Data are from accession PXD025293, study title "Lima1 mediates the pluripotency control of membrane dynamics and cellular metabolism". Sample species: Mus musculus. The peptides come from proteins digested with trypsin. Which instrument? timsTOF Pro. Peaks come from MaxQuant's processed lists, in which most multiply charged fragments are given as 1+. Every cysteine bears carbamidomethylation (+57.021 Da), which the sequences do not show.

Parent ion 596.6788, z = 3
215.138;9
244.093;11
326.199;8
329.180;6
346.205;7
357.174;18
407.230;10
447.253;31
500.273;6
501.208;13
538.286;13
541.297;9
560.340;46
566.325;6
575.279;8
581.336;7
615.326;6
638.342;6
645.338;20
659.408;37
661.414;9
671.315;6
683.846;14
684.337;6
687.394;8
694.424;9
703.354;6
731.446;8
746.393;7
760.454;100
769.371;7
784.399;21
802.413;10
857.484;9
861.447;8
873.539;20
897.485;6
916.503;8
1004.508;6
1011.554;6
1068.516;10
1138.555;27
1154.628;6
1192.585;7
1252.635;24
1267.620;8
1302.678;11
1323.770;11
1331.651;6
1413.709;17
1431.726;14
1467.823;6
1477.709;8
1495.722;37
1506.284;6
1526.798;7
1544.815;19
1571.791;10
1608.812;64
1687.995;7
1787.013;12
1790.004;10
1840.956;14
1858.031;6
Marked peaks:
m/z 329.180: y3-NH3
m/z 346.205: y3
m/z 447.253: y4
m/z 560.340: y5
m/z 659.408: y6
m/z 684.337: b7-NH3
m/z 687.394: y13-NH3(2+)
m/z 760.454: y7
m/z 784.399: b8-H2O
m/z 802.413: b8
m/z 873.539: y8
m/z 897.485: b9-H2O
m/z 1011.554: b10-NH3
m/z 1323.770: b13-H2O
ID: LAVNVM[Oxidation]GTLLTVLTQAK [0.90]
Mods: oxidation on M6
Formula: C79H142N20O24S
Matched intensity: 35%
Cleavages seen: 7 of 16
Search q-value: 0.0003
Observed mass: 1787.015 Da
Stretches of unproven order: L1-T8, Q15-K17